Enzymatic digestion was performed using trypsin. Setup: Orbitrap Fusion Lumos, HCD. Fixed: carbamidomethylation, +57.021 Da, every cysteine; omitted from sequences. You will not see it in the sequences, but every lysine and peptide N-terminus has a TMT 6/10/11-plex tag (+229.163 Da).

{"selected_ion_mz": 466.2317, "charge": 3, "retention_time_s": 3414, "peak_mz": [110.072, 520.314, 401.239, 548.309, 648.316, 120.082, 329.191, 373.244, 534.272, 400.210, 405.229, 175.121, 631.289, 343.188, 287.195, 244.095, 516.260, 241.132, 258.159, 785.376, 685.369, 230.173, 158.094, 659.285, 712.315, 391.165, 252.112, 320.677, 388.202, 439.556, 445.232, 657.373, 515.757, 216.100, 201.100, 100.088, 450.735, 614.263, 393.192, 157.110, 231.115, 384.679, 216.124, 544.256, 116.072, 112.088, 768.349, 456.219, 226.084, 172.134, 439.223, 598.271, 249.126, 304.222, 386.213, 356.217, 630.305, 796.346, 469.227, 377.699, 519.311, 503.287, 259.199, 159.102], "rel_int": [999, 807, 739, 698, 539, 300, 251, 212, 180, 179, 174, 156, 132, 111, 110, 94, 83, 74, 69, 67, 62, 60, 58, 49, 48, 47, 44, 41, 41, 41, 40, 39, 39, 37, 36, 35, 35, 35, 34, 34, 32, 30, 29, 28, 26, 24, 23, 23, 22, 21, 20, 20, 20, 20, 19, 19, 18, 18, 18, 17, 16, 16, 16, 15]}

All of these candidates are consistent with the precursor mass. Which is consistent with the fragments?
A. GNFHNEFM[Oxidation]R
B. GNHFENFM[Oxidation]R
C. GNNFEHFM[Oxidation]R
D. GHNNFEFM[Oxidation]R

A, that is, GNFHNEFM[Oxidation]R.

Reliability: 0.99
Fragment matches: 110.072: imm(H); 520.314: a(3); 401.239: b(2); 548.309: b(3); 648.316: y(5)-CH4SO; 120.082: imm(F); 373.244: a(2); 534.272: y(4)-CH4SO; 400.210: b(5)++; 405.229: y(3)-CH4SO; 175.121: y(1); 343.188: b(4)++; 287.195: b(1); 244.095: internal NE; 258.159: y(2)-CH4SO; 785.376: y(6)-CH4SO; 685.369: b(4); 230.173: intact tag; 158.094: y(1)-NH3; 712.315: y(5); 391.165: internal NEF; 252.112: internal HN; 657.373: a(4); 216.100: internal NE-CO; 157.110: y(1)-H2O; 112.088: imm(R-NH3); 456.219: b(6)-NH3++; 226.084: internal NE-H2O; 598.271: y(4); 469.227: y(3); 259.199: a(1)